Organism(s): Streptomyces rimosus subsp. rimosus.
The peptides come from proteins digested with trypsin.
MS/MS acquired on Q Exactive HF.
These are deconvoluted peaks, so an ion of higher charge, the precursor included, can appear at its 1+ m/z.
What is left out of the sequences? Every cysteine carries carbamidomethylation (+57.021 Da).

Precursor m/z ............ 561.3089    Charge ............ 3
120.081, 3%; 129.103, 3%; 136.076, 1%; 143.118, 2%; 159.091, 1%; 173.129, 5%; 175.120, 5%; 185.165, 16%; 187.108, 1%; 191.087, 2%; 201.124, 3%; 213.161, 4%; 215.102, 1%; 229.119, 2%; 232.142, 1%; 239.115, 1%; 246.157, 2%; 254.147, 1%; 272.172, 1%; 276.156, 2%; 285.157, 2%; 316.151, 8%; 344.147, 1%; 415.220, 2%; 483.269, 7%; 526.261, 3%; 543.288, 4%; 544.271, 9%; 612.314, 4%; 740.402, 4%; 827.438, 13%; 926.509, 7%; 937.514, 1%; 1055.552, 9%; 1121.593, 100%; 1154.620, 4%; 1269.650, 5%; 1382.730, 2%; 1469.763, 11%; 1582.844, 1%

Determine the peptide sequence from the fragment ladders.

The neutral mass of the precursor (m/z 561.3089, 3+) is 1680.905 Da.

We read the y series from the C-terminus, starting from water plus a proton (19.018):
y1 175.120: +156.102 = R
y2 272.172: +97.052 = P
y4 483.269: +211.097 = a gap consistent with N + P
y5 612.314: +129.045 = E
y6 740.402: +128.088 = K
y7 827.438: +87.036 = S
y8 926.509: +99.071 = V
y9 1055.552: +129.043 = E
y10 1154.620: +99.068 = V
y11 1269.650: +115.030 = D
y12 1382.730: +113.080 = L/I
y13 1469.763: +87.033 = S
y14 1582.844: +113.081 = L/I
Gap from the last y ion to MH+: 99.07 = V

Combined: VLSLDVEVSKE{211.097}PR. These steps give only the mass of each gap. Each L may be isoleucine.

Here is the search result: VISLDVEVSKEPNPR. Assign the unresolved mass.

211.097 = PN (calculated 211.096)
Total: 1680.905 Da calculated, 1680.905 Da from the precursor.

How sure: very high, 99%
Labelled peaks: 175.12 is y1 | 272.17 is y2 | 483.27 is y4 | 612.31 is y5 | 740.40 is y6 | 827.44 is y7 | 926.51 is y8 | 1055.55 is y9 | 1154.62 is y10 | 1269.65 is y11 | 1382.73 is y12 | 1469.76 is y13 | 1582.84 is y14 | 213.16 is b2 | 185.17 is a2 | 316.15 is internal SLD | 344.15 is internal DVE | 415.22 is internal SLDV